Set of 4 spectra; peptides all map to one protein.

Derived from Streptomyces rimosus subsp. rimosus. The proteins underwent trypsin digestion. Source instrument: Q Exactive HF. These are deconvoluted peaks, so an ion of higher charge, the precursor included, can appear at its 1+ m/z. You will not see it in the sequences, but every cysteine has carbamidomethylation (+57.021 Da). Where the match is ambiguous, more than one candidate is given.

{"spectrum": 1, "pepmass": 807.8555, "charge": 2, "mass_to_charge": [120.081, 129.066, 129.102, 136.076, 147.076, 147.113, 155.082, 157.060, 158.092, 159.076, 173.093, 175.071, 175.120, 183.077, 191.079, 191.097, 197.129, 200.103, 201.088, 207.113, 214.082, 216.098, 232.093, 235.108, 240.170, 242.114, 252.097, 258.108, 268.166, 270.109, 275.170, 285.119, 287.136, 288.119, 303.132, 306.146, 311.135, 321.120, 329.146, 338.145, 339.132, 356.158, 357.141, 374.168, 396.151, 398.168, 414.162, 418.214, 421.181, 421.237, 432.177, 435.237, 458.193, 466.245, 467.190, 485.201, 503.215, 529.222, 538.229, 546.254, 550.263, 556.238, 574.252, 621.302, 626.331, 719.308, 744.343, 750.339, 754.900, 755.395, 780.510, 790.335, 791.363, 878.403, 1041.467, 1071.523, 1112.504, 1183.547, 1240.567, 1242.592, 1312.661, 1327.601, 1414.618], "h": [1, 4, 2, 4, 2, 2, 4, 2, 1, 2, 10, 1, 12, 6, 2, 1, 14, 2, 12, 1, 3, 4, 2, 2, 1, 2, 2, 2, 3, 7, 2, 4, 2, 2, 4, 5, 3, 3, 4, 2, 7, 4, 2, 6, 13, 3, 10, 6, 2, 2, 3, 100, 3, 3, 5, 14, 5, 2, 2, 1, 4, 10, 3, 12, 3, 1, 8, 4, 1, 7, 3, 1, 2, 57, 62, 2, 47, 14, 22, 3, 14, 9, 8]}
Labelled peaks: 175.120 -> y1, 435.237 -> y3, 550.263 -> y4, 621.302 -> y5, 750.339 -> y6, 878.403 -> y8, 1041.467 -> y9, 1112.504 -> y10, 1183.547 -> y11, 1240.567 -> y12, 1327.601 -> y13, 1414.618 -> y14, 201.088 -> b2, 288.119 -> b3, 432.177 -> b5, 503.215 -> b6, 574.252 -> b7, 158.092 -> y1-NH3, 418.214 -> y3-NH3, 183.077 -> b2-H2O, 270.109 -> b3-H2O, 357.141 -> b4-H2O, 414.162 -> b5-H2O, 485.201 -> b6-H2O, 556.238 -> b7-H2O, 719.308 -> b8-H2O, 790.335 -> b9-H2O, 173.093 -> a2, 546.254 -> a7, 129.066 -> int(GA), 147.076 -> int(SS-CO), 157.060 -> int(SS-H2O), 159.076 -> int(AS), 175.071 -> int(SS), 200.103 -> int(GAA), 207.113 -> int(AY-CO), 214.082 -> int(SSG-H2O), 216.098 -> int(SGA), 232.093 -> int(SSG), 235.108 -> int(AY), 258.108 -> int(AGE), 287.136 -> int(SGAA), 303.132 -> int(ASSG), 306.146 -> int(AAY), 329.146 -> int(AGEA), 136.076 -> immonium Y
Potential peptides:
#1 EASSGAAYAGEADPYR [99%]

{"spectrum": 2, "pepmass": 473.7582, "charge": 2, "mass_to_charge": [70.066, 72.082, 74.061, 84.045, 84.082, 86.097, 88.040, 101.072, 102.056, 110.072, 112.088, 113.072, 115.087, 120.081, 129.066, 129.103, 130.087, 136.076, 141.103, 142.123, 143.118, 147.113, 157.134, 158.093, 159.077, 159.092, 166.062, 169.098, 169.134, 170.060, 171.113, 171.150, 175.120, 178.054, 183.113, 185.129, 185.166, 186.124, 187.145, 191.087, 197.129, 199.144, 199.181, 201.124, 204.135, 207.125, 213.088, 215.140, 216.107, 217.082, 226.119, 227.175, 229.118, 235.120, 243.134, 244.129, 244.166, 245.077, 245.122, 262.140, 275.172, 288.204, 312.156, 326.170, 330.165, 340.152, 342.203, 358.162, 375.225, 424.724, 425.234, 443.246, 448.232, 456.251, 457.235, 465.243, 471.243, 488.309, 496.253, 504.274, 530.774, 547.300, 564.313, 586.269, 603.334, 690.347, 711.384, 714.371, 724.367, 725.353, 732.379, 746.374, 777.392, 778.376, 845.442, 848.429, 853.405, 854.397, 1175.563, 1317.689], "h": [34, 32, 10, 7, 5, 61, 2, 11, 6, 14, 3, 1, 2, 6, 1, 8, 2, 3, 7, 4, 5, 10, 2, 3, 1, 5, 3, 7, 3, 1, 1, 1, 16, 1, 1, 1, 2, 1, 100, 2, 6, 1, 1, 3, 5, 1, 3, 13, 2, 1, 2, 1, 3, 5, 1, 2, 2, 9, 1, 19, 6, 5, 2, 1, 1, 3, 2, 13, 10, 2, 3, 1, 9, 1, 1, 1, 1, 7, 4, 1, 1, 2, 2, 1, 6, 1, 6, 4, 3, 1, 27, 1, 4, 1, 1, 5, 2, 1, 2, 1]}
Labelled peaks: 147.113 -> y1, 262.140 -> y2, 375.225 -> y3, 488.309 -> y4, 603.334 -> y5, 732.379 -> y6, 215.140 -> b2, 129.103 -> y1-H2O, 130.087 -> y1-NH3, 244.129 -> y2-H2O, 714.371 -> y6-H2O, 197.129 -> b2-H2O, 326.170 -> b3-H2O, 74.061 -> a1, 187.145 -> a2, 465.243 -> p-NH3++, 199.181 -> int(LL-CO), 201.124 -> int(DL-CO), 217.082 -> int(ED-CO), 227.175 -> int(LL), 229.118 -> int(DL), 243.134 -> int(IE), 245.077 -> int(ED), 340.152 -> int(IED-H2O), 342.203 -> int(DLL), 358.162 -> int(IED), 471.243 -> int(IEDL), 84.045 -> immonium E-H2O, 84.082 -> immonium K-NH3, 86.097 -> immonium L/I, 88.040 -> immonium D, 102.056 -> immonium E
Potential peptides:
#1 TIEDLLDK [99%]

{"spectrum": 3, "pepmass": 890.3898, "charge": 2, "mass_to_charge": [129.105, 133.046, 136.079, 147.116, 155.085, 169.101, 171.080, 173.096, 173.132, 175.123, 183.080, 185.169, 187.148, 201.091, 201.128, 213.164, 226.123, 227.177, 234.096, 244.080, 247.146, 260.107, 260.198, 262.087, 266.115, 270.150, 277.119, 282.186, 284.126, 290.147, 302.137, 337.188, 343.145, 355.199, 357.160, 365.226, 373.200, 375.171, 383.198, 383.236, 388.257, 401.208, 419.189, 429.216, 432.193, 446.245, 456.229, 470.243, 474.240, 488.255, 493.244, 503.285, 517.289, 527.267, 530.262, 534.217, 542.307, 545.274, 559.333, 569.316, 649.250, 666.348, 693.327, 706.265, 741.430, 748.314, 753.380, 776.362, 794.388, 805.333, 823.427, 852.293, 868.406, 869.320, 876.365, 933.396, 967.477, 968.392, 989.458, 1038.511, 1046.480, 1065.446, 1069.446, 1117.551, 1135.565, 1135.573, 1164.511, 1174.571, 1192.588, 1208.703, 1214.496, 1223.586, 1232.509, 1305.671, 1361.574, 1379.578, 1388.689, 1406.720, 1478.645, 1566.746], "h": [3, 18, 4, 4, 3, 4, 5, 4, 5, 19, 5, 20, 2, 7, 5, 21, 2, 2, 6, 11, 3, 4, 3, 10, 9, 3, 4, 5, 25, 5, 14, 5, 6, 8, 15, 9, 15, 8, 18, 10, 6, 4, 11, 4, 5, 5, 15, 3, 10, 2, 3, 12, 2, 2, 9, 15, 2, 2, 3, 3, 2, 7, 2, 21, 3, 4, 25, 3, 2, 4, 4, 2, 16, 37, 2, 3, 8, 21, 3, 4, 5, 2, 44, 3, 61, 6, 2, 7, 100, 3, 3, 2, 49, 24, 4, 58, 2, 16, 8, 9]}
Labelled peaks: 290.147 -> y2, 419.189 -> y3, 534.217 -> y4, 649.250 -> y5, 706.265 -> y6, 968.392 -> y8, 1069.446 -> y9, 1232.509 -> y10, 1379.578 -> y11, 1478.645 -> y12, 302.137 -> b3, 401.208 -> b4, 1214.496 -> y10-H2O, 284.126 -> b3-H2O, 383.198 -> b4-H2O, 530.262 -> b5-H2O, 693.327 -> b6-H2O
Potential peptides:
#1 EATVFYTVYGDDEDR [99%]

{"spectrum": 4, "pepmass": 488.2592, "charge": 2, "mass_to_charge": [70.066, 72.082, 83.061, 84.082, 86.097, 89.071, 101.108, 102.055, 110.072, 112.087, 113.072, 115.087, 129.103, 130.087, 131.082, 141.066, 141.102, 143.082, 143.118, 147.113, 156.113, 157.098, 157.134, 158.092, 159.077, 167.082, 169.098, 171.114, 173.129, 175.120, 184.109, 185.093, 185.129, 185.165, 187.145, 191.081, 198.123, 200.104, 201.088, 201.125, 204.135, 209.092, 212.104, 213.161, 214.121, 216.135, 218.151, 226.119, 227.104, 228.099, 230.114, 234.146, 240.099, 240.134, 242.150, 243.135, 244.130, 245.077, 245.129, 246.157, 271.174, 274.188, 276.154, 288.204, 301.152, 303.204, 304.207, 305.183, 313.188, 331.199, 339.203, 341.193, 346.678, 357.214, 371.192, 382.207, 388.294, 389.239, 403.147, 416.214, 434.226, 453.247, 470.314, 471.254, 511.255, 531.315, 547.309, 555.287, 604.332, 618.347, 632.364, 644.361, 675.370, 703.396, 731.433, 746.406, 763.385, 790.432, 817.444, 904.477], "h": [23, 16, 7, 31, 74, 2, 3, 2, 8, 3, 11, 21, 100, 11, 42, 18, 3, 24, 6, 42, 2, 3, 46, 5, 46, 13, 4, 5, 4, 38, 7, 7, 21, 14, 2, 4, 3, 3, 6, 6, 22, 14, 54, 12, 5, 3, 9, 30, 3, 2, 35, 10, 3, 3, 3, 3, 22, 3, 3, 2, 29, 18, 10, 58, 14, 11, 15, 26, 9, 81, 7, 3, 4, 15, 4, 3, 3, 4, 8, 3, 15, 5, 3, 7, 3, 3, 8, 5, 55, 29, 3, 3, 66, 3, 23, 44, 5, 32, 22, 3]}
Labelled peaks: 147.113 -> y1, 218.151 -> y2, 305.183 -> y3, 434.226 -> y4, 547.309 -> y5, 604.332 -> y6, 675.370 -> y7, 746.406 -> y8, 817.444 -> y9, 904.477 -> y10, 159.077 -> b2, 230.114 -> b3, 301.152 -> b4, 129.103 -> y1-H2O, 130.087 -> y1-NH3, 201.125 -> y2-NH3, 416.214 -> y4-H2O, 141.066 -> b2-H2O, 212.104 -> b3-H2O, 131.082 -> a2, 200.104 -> int(AAG), 214.121 -> int(AAA), 242.150 -> int(AGL), 313.188 -> int(AAGL), 371.192 -> int(AGLE), 84.082 -> immonium K-NH3, 86.097 -> immonium L/I, 101.108 -> immonium K, 102.055 -> immonium E
Potential peptides:
#1 ASAAAGLESAK [99%]

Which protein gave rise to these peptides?
Ribosome-binding factor A (rbfA, A0ABY3YX33).

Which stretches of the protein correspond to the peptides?
EATVFYTVYGDDEDR (48-62), ASAAAGLESAK (63-73), TIEDLLDK (105-112), EASSGAAYAGEADPYR (122-137).

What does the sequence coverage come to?
The sequence coverage is 50 of 148 residues, equal to 34%.